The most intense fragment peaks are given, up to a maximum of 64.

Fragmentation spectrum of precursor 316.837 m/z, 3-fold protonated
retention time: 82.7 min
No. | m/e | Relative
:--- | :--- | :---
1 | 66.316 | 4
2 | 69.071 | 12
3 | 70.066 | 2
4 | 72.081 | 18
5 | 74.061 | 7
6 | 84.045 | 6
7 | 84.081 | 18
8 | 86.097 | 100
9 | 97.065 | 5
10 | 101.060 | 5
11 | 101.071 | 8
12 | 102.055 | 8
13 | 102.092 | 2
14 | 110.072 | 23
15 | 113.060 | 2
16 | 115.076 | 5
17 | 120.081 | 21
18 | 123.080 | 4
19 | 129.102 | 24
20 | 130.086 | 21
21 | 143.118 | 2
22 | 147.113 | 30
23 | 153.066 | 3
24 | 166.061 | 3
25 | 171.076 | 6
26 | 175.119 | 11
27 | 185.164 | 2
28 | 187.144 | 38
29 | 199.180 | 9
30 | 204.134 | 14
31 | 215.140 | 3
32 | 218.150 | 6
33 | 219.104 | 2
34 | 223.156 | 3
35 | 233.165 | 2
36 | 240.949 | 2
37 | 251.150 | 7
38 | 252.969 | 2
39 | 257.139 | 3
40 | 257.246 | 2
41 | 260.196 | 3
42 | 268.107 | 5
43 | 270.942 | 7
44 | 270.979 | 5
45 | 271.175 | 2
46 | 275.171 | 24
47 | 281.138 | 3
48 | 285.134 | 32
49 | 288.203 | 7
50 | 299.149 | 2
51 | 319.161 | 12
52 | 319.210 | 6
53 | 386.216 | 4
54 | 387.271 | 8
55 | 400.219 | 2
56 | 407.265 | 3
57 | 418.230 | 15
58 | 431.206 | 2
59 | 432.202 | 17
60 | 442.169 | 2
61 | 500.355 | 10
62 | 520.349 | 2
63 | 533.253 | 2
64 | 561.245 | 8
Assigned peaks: 147.113 -> y1, 74.061 -> y1++, 218.150 -> y2, 275.171 -> y3, 285.134 -> b2, 432.202 -> b3, 561.245 -> b4, 129.102 -> y1-H2O, 130.086 -> y1-NH3, 257.139 -> a2, 533.253 -> a4, 84.045 -> imm E-H2O, 84.081 -> imm K-NH3, 86.097 -> imm L/I, 102.055 -> imm E, 110.072 -> imm H, 120.081 -> imm F
Top hit: FHFEIGAK
Confidence: 99%
Not ruled out: nothing close
Modifications: none
Chemical formula: C46H65N11O11
Monoisotopic mass: 947.4865 Da
Backbone bonds with an ion: 6 of 7
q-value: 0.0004
From protein: Intermembrane lipid transfer protein VPS13 (VPS13, Q07878)
Organism: Saccharomyces cerevisiae
Measured neutral mass: 947.489 Da

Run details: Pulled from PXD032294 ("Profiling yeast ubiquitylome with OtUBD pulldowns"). Sample source (organism): Saccharomyces cerevisiae. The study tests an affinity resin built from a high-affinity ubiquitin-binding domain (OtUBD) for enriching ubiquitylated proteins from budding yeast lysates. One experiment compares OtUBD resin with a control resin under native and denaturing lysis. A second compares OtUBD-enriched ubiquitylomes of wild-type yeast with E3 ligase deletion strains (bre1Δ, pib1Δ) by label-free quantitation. The peptides result from digestion with trypsin. The mass spectrometer was Q Exactive.